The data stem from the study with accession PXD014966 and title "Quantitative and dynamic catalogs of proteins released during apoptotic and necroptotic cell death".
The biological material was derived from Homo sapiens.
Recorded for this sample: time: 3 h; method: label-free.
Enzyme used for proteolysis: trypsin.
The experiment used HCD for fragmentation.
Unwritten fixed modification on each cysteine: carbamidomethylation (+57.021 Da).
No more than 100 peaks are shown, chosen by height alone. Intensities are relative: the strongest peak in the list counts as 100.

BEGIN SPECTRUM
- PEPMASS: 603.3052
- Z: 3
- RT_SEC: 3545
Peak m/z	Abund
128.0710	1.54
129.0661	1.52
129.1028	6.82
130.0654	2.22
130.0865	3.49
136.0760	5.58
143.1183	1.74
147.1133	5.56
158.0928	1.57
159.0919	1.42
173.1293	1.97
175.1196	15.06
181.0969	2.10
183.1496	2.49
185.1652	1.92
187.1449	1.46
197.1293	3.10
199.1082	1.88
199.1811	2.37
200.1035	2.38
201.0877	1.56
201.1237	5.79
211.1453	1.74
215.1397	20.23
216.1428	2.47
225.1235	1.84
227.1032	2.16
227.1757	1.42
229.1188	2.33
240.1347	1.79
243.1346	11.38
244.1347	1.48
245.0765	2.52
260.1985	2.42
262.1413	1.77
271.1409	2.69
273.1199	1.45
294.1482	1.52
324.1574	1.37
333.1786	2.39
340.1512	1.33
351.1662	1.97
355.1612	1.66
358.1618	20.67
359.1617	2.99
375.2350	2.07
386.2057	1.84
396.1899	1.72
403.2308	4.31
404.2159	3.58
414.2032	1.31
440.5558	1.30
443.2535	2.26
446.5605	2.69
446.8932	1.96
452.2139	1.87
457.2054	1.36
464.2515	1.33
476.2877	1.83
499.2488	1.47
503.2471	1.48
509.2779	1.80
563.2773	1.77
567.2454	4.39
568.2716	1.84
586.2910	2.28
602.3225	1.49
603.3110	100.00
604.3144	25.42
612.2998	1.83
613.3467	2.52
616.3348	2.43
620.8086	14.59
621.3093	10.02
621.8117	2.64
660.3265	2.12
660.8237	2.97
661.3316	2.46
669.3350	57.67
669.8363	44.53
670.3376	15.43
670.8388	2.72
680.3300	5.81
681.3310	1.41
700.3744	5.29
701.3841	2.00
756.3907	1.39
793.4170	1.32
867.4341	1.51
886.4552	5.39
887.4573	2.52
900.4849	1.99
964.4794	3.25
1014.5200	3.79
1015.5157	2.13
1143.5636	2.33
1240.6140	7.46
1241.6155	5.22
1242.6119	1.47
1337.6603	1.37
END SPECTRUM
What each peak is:
y1 175.1196
y3 375.2350
y4 476.2877
y5 613.3467
y6 700.3744
y7 886.4552
y8 1014.5200
y9 1143.5636
y10 1240.6140
y10++ 620.8086
y11 1337.6603
y11++ 669.3350
b2 243.1346
b3 358.1618
y1-NH3 158.0928
y8-NH3++ 499.2488
y9-H2O++ 563.2773
y10-NH3++ 612.2998
y11-H2O++ 660.3265
y11-NH3++ 660.8237
b2-H2O 225.1235
b3-H2O 340.1512
a2 215.1397
internal-TV-CO 173.1293
internal-LP-CO 183.1496
internal-PE-CO 199.1082
internal-TV 201.1237
internal-LP 211.1453
internal-PE 227.1032
internal-DL 229.1188
internal-ED 245.0765
internal-PPE 324.1574
internal-PEQ 355.1612
internal-PPEQ 452.2139
W immonium 159.0919
a2 isotope 216.1428
b3 isotope 359.1617
y10++ isotope 621.3093
y10++ 2nd isotope 621.8117
y11-NH3++ isotope 661.3316
y11++ isotope 669.8363
y11++ 2nd isotope 670.3376
y11++ 3rd isotope 670.8388
y6 isotope 701.3841
y7 isotope 887.4573
y8 isotope 1015.5157
y10 isotope 1241.6155
y10 2nd isotope 1242.6119
Peptide call: LEDLPPEQWSHTTVR (confidence 0.99)
Modified residues: none
Chemical formula: C80H122N22O26
Calculated mass: 1806.8901 Da
Bonds covered: 12 of 14
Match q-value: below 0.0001
Source protein: DNA-binding protein SATB1 (SATB1, Q01826)
Neutral mass: 1806.894 Da
Residues the ladder does not order: L1-E2, T13-V14